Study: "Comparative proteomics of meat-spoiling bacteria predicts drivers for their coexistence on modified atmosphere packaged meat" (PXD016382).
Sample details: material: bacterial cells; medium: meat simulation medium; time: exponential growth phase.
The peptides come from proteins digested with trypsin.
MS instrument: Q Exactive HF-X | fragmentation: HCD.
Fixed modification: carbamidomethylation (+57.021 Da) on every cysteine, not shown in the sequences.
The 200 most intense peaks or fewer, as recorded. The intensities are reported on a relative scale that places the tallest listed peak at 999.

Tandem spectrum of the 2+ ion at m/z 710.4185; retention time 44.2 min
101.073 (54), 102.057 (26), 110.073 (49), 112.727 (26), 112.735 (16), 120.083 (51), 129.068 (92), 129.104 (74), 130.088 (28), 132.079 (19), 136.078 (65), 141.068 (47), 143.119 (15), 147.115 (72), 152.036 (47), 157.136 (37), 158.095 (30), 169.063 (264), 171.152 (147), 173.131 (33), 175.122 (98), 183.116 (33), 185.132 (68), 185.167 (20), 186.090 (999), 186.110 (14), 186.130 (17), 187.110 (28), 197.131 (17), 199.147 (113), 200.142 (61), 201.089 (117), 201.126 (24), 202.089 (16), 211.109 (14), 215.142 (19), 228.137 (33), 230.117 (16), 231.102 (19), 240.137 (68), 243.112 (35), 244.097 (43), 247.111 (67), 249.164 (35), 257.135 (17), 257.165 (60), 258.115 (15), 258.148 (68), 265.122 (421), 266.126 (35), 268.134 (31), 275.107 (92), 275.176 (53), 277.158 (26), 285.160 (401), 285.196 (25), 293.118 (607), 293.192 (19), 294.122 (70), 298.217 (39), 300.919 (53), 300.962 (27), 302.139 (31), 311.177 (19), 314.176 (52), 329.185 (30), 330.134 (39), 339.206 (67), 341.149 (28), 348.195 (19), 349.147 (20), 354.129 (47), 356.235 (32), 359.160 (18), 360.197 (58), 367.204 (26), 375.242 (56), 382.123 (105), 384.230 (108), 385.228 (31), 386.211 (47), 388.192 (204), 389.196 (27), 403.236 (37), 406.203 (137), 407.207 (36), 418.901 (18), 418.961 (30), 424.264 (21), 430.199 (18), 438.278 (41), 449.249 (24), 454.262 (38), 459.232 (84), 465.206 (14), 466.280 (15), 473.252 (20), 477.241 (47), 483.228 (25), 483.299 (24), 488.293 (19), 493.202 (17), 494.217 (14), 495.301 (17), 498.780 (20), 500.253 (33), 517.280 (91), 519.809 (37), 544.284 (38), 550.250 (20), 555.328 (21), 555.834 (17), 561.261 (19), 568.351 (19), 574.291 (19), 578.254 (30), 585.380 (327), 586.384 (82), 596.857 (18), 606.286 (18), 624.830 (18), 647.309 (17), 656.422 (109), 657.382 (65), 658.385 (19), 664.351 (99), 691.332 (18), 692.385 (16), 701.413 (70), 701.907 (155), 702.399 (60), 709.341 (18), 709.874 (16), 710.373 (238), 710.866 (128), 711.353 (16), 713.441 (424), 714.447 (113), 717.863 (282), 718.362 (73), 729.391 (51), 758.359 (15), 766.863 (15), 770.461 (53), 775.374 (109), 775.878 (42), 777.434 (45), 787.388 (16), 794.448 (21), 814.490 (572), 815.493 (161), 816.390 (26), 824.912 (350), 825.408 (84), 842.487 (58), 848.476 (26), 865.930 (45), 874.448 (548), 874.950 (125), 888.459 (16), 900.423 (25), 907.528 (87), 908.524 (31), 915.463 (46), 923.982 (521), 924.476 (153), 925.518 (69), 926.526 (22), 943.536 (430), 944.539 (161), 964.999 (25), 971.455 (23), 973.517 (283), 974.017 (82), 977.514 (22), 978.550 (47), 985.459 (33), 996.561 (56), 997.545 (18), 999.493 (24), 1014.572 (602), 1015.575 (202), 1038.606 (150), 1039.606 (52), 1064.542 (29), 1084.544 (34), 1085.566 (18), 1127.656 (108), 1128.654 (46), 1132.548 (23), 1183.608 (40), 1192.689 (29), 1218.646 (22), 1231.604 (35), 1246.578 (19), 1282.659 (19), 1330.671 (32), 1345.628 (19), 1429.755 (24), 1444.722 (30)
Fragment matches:
175.122	y1+ +R
386.211	y3+ +PN
473.252	y4+ +S
544.284	y5+ +A
657.382	y6+ +I
770.461	y7+ +I
907.528	y8+ +H
454.262	y8++
978.550	y9+ +A
1192.689	y11+ +TL
596.857	y11++
228.137	b2+ +QV
329.185	b3+ +T
158.095	y1-NH3+
211.109	b2-NH3+
311.177	b3-H2O+
424.264	b4-H2O+
495.301	b5-H2O+
101.073	a1+
200.142	a2+
701.413	p-H2O++
701.907	p-NH3++
110.073	immonium H
658.385	y6+ 13C
908.524	y8+ 13C
Peptide: QVTLAHIIASPNR
Probability: 0.90
Theoretical neutral mass: 1418.7994 Da | Explained intensity: 7% | Bond coverage: 10 of 12 | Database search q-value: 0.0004 | Taxon: Brochothrix thermosphacta | Neutral mass: 1418.822 Da | Residues whose order the peaks leave open: Q1-V2, P11-N12
Looks chimeric with: GQVVVVDGERDEALFNQQK (3+, m/z 711.04): y1+ 147.115, b2+ 186.090, y2+ 275.176, b3+ 285.160, b4+ 384.230, y3+ 403.236, b5+ 483.299, y4+ 517.280, y5+ 664.351, y6+ 777.434, y8+ 977.514